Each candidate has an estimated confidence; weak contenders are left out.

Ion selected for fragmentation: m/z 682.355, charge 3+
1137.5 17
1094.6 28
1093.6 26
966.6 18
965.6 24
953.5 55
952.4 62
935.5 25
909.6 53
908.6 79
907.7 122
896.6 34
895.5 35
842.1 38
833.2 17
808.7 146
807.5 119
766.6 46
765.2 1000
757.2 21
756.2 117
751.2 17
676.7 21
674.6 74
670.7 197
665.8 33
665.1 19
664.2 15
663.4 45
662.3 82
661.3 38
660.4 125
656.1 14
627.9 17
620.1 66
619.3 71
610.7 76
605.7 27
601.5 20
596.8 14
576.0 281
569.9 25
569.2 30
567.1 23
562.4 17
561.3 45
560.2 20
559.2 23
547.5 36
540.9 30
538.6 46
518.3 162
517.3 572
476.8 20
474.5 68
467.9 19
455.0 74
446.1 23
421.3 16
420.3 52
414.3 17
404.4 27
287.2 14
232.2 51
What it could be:
1) (tmt)-LAFVFTGQGSQYPGMGR, secure
Modifications: a TMT 6/10/11-plex tag on the N-terminus
Molecular formula: C90[13C]4H142N23[15N]O25S
Theoretical neutral mass: 2044.0403 Da
Matched intensity: 64%
Source protein: Narbonolide/10-deoxymethynolide synthase PikA1 (PAPYR_8948, A0ABQ8U9J5)
Residues the ladder does not order: L1-A2, F3-V4, S10-Y12, G16-R17
Peaks accounted for: 765.2 (b12++), 517.3 (y5+), 576.0 (b9++), 518.3 (y5+ 13C), 660.4 (b4+), 907.7 (b15++), 807.5 (b5+), 756.2 (b12-H2O++), 662.3 (y6-H2O+), 952.4 (y9+), 420.3 (y4+), 232.2 (y2+), 842.1 (b14++), 661.3 (b4+ 13C), 547.5 (b8++), 895.5 (y8+), 540.9 (y10++), 1093.6 (b8+), 965.6 (b7+), 476.8 (y9++), 966.6 (b7+ 13C), 1137.5 (y11+), 414.3 (b2+), 421.3 (y4+ 13C)

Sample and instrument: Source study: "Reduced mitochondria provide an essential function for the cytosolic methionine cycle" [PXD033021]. Biological source: Paratrimastix pyriformis. Conditions of this sample: material: cells; tmt channels: differential centrifugation subcellular fractions (LOPIT). Proteins were digested with trypsin. Spectra from Orbitrap Fusion, fragmentation method CID. MS2 resolution: low (0.5 m/z tolerance).